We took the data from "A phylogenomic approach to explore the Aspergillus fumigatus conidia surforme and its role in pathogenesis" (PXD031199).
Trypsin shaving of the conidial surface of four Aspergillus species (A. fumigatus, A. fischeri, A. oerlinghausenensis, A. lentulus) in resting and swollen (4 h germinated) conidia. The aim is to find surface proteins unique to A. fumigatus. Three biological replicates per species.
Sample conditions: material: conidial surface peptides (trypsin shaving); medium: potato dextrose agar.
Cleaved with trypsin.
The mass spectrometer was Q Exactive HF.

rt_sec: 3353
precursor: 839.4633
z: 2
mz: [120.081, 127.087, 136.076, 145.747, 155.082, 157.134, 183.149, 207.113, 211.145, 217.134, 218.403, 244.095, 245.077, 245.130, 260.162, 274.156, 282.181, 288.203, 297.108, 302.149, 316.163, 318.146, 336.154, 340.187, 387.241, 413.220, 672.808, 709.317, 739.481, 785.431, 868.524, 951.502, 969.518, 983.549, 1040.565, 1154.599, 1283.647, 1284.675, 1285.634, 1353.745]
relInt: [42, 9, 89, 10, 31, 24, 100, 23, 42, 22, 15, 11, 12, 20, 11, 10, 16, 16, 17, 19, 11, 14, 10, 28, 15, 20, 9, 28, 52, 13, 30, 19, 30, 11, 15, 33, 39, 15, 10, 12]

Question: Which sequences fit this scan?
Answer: ALPIENGDEPLQILR
How sure: 99%
Could also be: none

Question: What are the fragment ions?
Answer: a2 at 157.134, b3 at 282.181, y2 at 288.203, int(PIE) at 340.187, y6 at 739.481, y7 at 868.524, y8 at 983.549, y9 at 1040.565, y10 at 1154.599, y11 at 1283.647

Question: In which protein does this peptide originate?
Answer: 6-phosphogluconolactonase (ALT_4358, A0AAN5YU54, Aspergillus lentulus), residues 139 to 153.

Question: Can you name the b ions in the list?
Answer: b3.